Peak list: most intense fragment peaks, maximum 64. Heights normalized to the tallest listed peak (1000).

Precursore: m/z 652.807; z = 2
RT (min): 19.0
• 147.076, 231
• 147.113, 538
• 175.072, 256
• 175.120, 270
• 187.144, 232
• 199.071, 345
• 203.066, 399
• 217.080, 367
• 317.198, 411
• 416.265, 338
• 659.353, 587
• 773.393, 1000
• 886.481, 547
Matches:
1. SDSELNNEVAAR, confident
Modifications: none; Theoretical neutral mass: 1303.6004 Da; Residues the ladder does not order: S1-D2, S3-E4, N7-E8
Peaks accounted for:
a2	175.072
y1	175.120
b2	203.066
y3	317.198
y4	416.265
y6	659.353
y7	773.393
y8	886.481

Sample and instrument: Recorded for this sample: organism: Plasmodium falciparum. Digested with trypsin. The technique used to fragment the peptides was HCD.